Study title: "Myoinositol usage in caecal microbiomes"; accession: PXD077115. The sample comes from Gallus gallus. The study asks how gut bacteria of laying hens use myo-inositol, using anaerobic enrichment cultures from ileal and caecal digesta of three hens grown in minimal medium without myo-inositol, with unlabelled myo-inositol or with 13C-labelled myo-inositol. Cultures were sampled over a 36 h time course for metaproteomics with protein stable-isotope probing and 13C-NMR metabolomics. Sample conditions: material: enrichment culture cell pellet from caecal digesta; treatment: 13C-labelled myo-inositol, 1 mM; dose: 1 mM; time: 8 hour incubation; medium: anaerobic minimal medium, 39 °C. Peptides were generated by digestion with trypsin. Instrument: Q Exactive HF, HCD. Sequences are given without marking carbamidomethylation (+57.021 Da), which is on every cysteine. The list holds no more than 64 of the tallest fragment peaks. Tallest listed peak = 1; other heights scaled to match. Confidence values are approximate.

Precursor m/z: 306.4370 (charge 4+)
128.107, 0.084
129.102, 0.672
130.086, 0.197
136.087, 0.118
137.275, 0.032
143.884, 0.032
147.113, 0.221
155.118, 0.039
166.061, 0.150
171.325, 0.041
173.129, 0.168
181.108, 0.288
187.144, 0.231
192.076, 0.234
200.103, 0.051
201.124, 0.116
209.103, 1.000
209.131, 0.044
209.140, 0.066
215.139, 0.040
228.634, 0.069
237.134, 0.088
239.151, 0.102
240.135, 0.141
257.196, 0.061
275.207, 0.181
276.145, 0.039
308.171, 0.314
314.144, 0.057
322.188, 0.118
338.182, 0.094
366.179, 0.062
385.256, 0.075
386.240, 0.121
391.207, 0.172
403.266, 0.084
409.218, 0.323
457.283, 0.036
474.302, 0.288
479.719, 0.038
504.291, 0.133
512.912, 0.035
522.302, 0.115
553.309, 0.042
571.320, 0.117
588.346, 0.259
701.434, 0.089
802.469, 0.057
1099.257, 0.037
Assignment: IAHVTLNAQKK
Certainty: 99%
Runners-up: nothing close
Molecular formula: C54H95N17O15 | Intensity explained: 49% | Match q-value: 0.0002 | Protein match: Meprin A subunit (MEP1A, A0A8V0XT72) | Order taken from the database: I1-H3, V4-T5
Fragment assignments:
m/z 147.113: y1
m/z 275.207: y2
m/z 403.266: y3
m/z 474.302: y4
m/z 588.346: y5
m/z 701.434: y6
m/z 322.188: b3
m/z 522.302: b5
m/z 129.102: y1-H2O
m/z 130.086: y1-NH3
m/z 257.196: y2-H2O
m/z 385.256: y3-H2O
m/z 386.240: y3-NH3
m/z 571.320: y5-NH3
m/z 504.291: b5-H2O
m/z 308.171: int(AHV)
m/z 314.144: int(NAQ)
m/z 338.182: int(HVT)
m/z 409.218: int(AHVT)